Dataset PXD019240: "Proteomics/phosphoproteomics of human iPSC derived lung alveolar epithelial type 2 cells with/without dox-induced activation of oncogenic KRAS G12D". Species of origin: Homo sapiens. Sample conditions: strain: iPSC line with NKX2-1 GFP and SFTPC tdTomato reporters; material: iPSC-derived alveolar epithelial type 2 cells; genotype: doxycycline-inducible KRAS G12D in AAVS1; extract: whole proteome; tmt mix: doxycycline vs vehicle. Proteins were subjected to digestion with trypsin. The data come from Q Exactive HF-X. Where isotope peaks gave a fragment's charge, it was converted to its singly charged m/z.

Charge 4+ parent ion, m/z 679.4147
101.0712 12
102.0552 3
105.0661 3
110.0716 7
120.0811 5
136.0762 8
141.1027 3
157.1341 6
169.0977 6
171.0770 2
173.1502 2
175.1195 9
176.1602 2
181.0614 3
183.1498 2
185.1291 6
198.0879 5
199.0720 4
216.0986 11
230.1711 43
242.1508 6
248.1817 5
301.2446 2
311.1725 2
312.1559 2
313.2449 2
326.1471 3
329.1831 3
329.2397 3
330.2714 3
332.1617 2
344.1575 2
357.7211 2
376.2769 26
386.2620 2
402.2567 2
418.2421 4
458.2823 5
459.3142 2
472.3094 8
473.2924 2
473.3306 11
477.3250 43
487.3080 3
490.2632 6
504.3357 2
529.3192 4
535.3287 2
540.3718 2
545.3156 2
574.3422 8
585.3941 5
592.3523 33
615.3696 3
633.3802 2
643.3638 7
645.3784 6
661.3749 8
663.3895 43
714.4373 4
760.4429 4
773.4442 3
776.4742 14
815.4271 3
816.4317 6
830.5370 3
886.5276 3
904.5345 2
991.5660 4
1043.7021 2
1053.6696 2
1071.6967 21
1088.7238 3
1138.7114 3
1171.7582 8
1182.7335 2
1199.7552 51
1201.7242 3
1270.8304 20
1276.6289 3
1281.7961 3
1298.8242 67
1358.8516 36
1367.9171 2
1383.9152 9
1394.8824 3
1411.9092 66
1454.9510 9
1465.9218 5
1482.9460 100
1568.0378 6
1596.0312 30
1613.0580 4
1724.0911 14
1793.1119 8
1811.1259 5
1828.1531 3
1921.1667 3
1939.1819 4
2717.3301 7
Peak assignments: 376.2769: y1 +K[+229.1629], 477.3250: y2 +T, 592.3523: y3 +D, 663.3895: y4 +A, 776.4742: y5 +L, 904.5345: y6 +Q, 991.5660: y7 +S, 472.3094: b2 +K[+229.1629]N, 585.3941: b3 +L, 714.4373: b4 +E, 357.7211: b4^2, 1071.6967: b5 +K[+229.1629], 1199.7552: b6 +Q, 1298.8242: b7 +V, 1411.9092: b8 +L, 1482.9460: b9 +A, 1596.0312: b10 +L, 1724.0911: b11 +Q, 1811.1259: b12 +S, 1939.1819: b13 +Q, 459.3142: y2-H2O, 574.3422: y3-H2O, 645.3784: y4-H2O, 886.5276: y6-H2O, 1182.7335: b6-NH3, 1281.7961: b7-NH3, 1394.8824: b8-NH3, 1465.9218: b9-NH3, 1793.1119: b12-H2O, 1921.1667: b13-H2O, 330.2714: a1, 1043.7021: a5, 1171.7582: a6, 1270.8304: a7, 1383.9152: a8, 1454.9510: a9, 1568.0378: a10, 157.1341: internal LA-CO, 185.1291: internal LA, 198.0879: internal QS-H2O, 216.0986: internal QS, 242.1508: internal LQ, 311.1725: internal LQS-H2O, 326.1471: internal QSQ-H2O, 329.1831: internal LQS, 344.1575: internal QSQ, 487.3080: internal EK[+229.1629], 615.3696: internal EK[+229.1629]Q, 101.0712: Q immonium, 102.0552: E immonium, 230.1711: cleaved tag
Top candidate: K[+229.1629]NLEK[+229.1629]QVLALQSQLADTK[+229.1629]
Probability correct: 98%
Alternative assignments: none
Modified residues: a TMT 6/10/11-plex tag on K1, a TMT 6/10/11-plex tag on K5 and a TMT 6/10/11-plex tag on K18; Chemical formula: C112[13C]12H215N28[15N]3O35; Precursor error: -0.5 ppm; Backbone bonds with an ion: 16 of 17; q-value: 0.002; Protein match: Myosin-10 (MYH10, P35580); Order taken from the database: K1-N2